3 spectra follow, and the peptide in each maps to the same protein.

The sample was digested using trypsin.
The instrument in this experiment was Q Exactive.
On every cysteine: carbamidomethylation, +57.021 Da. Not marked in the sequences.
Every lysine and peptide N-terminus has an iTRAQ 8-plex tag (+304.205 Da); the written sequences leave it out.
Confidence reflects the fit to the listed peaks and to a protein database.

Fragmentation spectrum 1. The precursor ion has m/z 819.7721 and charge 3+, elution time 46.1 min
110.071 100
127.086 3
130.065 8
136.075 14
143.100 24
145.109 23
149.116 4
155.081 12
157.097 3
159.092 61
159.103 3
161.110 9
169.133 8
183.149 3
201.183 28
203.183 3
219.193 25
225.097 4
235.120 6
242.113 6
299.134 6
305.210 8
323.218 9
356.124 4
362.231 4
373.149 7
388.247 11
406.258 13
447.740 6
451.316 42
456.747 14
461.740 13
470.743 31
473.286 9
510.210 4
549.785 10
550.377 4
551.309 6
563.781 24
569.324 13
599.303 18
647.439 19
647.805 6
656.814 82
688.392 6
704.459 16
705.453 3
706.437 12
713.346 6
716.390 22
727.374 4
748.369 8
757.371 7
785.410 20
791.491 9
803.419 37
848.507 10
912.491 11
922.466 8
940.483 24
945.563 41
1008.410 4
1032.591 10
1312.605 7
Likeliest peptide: TYFSHWADLSPGSGPVK
Confidence: 99%
Matched peaks:
* 110.071 = H immonium
* 127.086 = PG-CO internal
* 136.075 = Y immonium
* 155.081 = PG internal
* 159.092 = W immonium
* 225.097 = SH internal
* 242.113 = SPG internal
* 299.134 = PGSG internal
* 305.210 = whole tag
* 373.149 = WAD internal
* 406.258 = b1
* 451.316 = y1
* 461.740 = b5-H2O++
* 470.743 = b5++
* 473.286 = y7++
* 510.210 = HWAD internal
* 550.377 = y2
* 551.309 = b2-H2O
* 563.781 = b6++
* 569.324 = b2
* 599.303 = b7++
* 647.439 = y3
* 647.805 = b8-H2O++
* 656.814 = b8++
* 688.392 = a3
* 704.459 = y4
* 713.346 = b9++
* 716.390 = b3
* 785.410 = b4-H2O
* 791.491 = y5
* 803.419 = b4
* 848.507 = y6
* 922.466 = b5-H2O
* 940.483 = b5
* 945.563 = y7
* 1032.591 = y8
* 1312.605 = b8

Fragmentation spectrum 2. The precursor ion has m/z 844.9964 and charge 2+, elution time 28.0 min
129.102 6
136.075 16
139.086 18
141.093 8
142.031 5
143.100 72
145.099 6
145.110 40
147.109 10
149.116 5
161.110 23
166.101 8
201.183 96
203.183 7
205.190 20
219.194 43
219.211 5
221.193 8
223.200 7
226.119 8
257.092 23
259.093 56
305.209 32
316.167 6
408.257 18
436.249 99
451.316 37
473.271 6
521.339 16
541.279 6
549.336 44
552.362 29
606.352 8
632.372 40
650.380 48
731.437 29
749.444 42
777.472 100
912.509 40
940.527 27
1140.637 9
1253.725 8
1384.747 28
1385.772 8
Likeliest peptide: MLTVYPQTK
Confidence: 99%
Matched peaks:
* 136.075 = Y immonium
* 226.119 = PQ internal
* 305.209 = whole tag
* 408.257 = a1
* 436.249 = b1
* 451.316 = y1
* 521.339 = a2
* 549.336 = b2
* 552.362 = y2
* 632.372 = b3-H2O
* 650.380 = b3
* 731.437 = b4-H2O
* 749.444 = b4
* 777.472 = y4
* 912.509 = b5
* 940.527 = y5
* 1140.637 = y7
* 1253.725 = y8

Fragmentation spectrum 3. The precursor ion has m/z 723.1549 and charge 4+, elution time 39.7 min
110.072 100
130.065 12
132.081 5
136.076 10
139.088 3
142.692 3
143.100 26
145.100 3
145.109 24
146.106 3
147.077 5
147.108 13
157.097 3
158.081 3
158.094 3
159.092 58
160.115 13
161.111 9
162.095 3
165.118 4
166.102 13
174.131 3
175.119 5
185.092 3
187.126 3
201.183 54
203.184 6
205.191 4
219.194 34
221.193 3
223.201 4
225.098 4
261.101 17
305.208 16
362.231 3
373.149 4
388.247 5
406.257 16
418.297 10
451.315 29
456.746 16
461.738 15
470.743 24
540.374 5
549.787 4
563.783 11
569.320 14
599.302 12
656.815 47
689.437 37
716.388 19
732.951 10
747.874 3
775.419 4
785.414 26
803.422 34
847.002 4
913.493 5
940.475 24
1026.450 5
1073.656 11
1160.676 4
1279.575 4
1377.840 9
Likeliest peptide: TYFSHWADLSPGSGPVKK
Confidence: 99%
Matched peaks:
* 110.072 = H immonium
* 136.076 = Y immonium
* 157.097 = SP-CO internal
* 159.092 = W immonium
* 185.092 = SP internal
* 225.098 = SH internal
* 305.208 = whole tag
* 373.149 = WAD internal
* 406.257 = b1
* 451.315 = y1
* 461.738 = b5-H2O++
* 470.743 = b5++
* 540.374 = y4++
* 563.783 = b6++
* 569.320 = b2
* 599.302 = b7++
* 656.815 = b8++
* 689.437 = y8++
* 716.388 = b3
* 732.951 = y9++
* 747.874 = b10-H2O++
* 785.414 = b4-H2O
* 803.422 = b4
* 847.002 = y11++
* 940.475 = b5

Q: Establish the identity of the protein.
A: Hemoglobin subunit alpha (Q8JH84).

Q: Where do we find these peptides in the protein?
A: MLTVYPQTK (33-41), TYFSHWADLSPGSGPVK (42-58), TYFSHWADLSPGSGPVKK (42-59).

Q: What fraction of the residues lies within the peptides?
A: The peptides include 27 of the 143 residues of the protein (19%).